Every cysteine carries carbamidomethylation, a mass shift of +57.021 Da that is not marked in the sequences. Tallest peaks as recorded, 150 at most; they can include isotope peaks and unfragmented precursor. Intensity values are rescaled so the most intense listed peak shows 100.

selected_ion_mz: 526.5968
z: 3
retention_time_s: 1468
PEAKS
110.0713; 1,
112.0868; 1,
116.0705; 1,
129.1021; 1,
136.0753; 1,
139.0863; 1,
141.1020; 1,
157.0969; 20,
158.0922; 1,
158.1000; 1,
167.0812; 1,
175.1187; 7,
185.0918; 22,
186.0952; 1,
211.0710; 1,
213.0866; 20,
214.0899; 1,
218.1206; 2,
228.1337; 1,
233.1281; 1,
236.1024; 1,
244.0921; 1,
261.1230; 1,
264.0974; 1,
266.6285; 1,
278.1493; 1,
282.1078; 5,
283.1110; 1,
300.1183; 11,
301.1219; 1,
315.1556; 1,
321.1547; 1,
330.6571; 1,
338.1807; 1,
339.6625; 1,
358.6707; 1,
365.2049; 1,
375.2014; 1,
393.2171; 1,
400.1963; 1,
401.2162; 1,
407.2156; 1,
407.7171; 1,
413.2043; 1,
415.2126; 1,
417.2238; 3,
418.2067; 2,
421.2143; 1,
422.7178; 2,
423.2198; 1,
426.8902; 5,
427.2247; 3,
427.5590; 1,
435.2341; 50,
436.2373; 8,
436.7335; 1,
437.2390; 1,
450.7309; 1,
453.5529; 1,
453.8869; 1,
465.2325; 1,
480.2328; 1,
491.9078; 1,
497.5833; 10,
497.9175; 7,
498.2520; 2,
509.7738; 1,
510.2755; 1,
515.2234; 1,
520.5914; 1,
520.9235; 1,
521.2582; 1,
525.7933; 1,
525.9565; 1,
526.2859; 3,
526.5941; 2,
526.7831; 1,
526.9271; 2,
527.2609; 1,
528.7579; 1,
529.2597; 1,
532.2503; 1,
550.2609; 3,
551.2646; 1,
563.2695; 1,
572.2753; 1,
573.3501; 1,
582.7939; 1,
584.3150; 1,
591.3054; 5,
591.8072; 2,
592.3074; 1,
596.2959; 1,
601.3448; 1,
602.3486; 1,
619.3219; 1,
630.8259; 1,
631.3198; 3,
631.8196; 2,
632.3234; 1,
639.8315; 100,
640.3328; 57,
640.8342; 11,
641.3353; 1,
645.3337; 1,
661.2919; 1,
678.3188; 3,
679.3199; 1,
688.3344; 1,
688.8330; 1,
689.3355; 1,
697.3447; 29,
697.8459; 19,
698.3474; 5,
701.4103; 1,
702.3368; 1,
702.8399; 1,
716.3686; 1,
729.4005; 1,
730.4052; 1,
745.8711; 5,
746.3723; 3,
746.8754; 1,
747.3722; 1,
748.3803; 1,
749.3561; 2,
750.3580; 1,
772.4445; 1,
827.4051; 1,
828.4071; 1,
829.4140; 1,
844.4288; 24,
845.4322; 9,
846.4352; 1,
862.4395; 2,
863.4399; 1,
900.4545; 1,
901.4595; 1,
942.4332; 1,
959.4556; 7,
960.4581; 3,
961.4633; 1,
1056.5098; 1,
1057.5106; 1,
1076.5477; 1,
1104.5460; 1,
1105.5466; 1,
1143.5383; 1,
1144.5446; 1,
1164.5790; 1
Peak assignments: 175.1187 -> y1; 338.1807 -> y2; 435.2341 -> y3; 218.1206 -> y3++; 550.2609 -> y4; 678.3188 -> y5; 339.6625 -> y5++; 749.3561 -> y6; 862.4395 -> y7; 509.7738 -> y8++; 591.3054 -> y9++; 639.8315 -> y10++; 426.8902 -> y10+++; 697.3447 -> y11++; 465.2325 -> y11+++; 745.8711 -> y12++; 497.5833 -> y12+++; 185.0918 -> b2; 300.1183 -> b3; 358.6707 -> b6++; 829.4140 -> b7; 415.2126 -> b7++; 900.4545 -> b8; 450.7309 -> b8++; 1143.5383 -> b10; 572.2753 -> b10++; 702.3368 -> b12++; 158.0922 -> y1-NH3; 321.1547 -> y2-NH3; 417.2238 -> y3-H2O; 418.2067 -> y3-NH3; 532.2503 -> y4-H2O; 266.6285 -> y4-H2O++; 661.2919 -> y5-NH3; 330.6571 -> y5-H2O++; 844.4288 -> y7-H2O; 422.7178 -> y7-H2O++; 1164.5790 -> y9-NH3; 582.7939 -> y9-NH3++; 630.8259 -> y10-H2O++; 631.3198 -> y10-NH3++; 688.3344 -> y11-H2O++; 688.8330 -> y11-NH3++; 167.0812 -> b2-H2O; 282.1078 -> b3-H2O; 563.2695 -> b10-H2O++; 157.0969 -> a2; 520.5914 -> parent-H2O+++; 520.9235 -> parent-NH3+++; 526.5941 -> parent+++; 213.0866 -> PD internal; 233.1281 -> PY-CO internal; 244.0921 -> QD internal; 261.1230 -> PY internal; 601.3448 -> PYRLA internal; 729.4005 -> PYRLAQ internal; 112.0868 -> imm. R-NH3; 136.0753 -> imm. Y; 158.1000 -> a2 13C; 186.0952 -> b2 13C; 214.0899 -> PD internal 13C; 283.1110 -> b3-H2O 13C; 301.1219 -> b3 13C; 423.2198 -> y7-H2O++ 13C; 427.2247 -> y10+++ 13C; 427.5590 -> y10+++ 13C2; 436.2373 -> y3 13C; 437.2390 -> y3 13C2; 497.9175 -> y12+++ 13C; 498.2520 -> y12+++ 13C2; 510.2755 -> y8++ 13C; 521.2582 -> parent-NH3+++ 13C; 526.9271 -> parent+++ 13C; 527.2609 -> parent+++ 13C2; 551.2646 -> y4 13C; 591.8072 -> y9++ 13C; 592.3074 -> y9++ 13C2; 602.3486 -> PYRLA internal 13C; 631.8196 -> y10-NH3++ 13C; 632.3234 -> y10-NH3++ 13C2; 640.3328 -> y10++ 13C; 640.8342 -> y10++ 13C2; 641.3353 -> y10++ 13C3; 679.3199 -> y5 13C; 689.3355 -> y11-NH3++ 13C; 697.8459 -> y11++ 13C; 698.3474 -> y11++ 13C2; 702.8399 -> b12++ 13C; 730.4052 -> PYRLAQ internal 13C; 746.3723 -> y12++ 13C; 746.8754 -> y12++ 13C2; 750.3580 -> y6 13C; 845.4322 -> y7-H2O 13C; 846.4352 -> y7-H2O 13C2; 863.4399 -> y7 13C; 901.4595 -> b8 13C; 1144.5446 -> b10 13C
Interpretation: SPDPYRLAQDPYR
Estimated confidence: confident
Could also be: none found
Elemental formula: C70H104N20O22; Calculated mass: 1576.7634 Da; Bonds covered: 12 of 12; Taxon: Homo sapiens; Precursor neutral mass: 1576.769 Da; Order taken from the database: none

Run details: This sample is of Homo sapiens origin. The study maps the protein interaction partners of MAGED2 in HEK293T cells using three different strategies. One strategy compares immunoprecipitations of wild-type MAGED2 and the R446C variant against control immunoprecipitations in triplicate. The sample: strain: HEK293T; material: cells. The proteins were cleaved with trypsin. Acquired with HCD fragmentation.